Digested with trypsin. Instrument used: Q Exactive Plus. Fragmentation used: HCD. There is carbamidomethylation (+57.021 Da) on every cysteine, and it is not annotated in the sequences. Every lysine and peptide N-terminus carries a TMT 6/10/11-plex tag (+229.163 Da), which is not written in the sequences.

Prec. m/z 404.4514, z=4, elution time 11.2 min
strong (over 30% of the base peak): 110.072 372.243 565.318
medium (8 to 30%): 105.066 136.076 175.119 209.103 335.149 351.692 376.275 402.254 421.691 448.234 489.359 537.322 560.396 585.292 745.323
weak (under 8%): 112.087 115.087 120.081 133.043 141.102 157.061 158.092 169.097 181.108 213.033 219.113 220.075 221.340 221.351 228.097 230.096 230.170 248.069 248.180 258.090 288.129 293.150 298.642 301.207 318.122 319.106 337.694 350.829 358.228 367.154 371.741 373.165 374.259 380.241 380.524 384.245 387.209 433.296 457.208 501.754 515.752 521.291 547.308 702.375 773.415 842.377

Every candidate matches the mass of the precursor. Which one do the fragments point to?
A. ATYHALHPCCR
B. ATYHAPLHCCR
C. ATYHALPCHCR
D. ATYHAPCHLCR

ATYHAPCHLCR, labeled D. Series b and y, matched ions: 13 for A, 15 for B, 13 for C and 19 for D.

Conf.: 99%
Labelled peaks: 110.072 Imm-H; 112.087 Imm-R-NH3; 133.043 Imm-C(cam); 136.076 Imm-Y; 141.102 int. AP-CO; 158.092 y1-NH3+; 169.097 int. AP; 175.119 y1+; 181.108 int. HA-CO; 209.103 int. HA; 230.096 int. PC-CO; 230.170 whole tag; 258.090 int. PC; 293.150 y4++; 301.207 b1+; 318.122 y2-NH3+; 335.149 y2+; 350.829 y8+++; 351.692 b4++; 373.165 y5++; 374.259 a2+; 384.245 b2-H2O+; 387.209 b5++; 402.254 b2+; 421.691 y6++; 448.234 y3+; 457.208 y7++; 515.752 b7++; 537.322 a3+; 547.308 b3-H2O+; 565.318 b3+; 585.292 y4+; 702.375 b4+; 745.323 y5+; 773.415 b5+; 842.377 y6+